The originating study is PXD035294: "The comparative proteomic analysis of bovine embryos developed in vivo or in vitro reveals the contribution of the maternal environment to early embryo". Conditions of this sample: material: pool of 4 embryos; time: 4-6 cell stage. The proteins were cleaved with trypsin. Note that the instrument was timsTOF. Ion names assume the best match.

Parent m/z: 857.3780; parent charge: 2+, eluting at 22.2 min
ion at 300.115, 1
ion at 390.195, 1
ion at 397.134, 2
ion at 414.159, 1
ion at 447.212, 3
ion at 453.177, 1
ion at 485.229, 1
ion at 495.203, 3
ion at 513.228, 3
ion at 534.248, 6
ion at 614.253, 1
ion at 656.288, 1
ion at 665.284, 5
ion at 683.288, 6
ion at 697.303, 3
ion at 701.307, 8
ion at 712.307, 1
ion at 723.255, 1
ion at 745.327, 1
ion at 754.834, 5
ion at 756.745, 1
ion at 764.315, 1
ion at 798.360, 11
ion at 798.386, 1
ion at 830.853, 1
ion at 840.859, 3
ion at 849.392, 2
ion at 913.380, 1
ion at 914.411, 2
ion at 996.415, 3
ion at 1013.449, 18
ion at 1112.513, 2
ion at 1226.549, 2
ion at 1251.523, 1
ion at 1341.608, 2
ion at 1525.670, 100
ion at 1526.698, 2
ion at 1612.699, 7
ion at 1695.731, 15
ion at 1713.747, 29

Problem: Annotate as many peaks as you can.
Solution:
- y15+, 1525.670
- precursor+, 1713.747
- y10+, 1013.449
- y8+, 798.360
- b7+, 701.307
- y16+, 1612.699
- b7-H2O+, 683.288
- y6+, 534.248
- y15-NH3++, 754.834
- y7+, 697.303
- y5+, 447.212
- int PSDNV, 513.228
- y10-NH3+, 996.415
- y12+, 1226.549
- y11+, 1112.513
- int PSD, 300.115
- y4+, 390.195
- int PSDN, 414.159

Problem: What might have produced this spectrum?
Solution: TSPSDNVTNTYSGDAGK - near certain, 99%

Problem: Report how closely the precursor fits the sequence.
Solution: theoretical_mz=857.3817; error=-4.4 ppm.

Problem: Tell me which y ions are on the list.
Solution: y4, y5, y6, y7, y8, y10, y11, y12, y15 and y16.

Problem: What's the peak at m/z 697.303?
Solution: Identity of m/z 697.303: y7+ - the last 7 residues (YSGDAGK), charge 1+.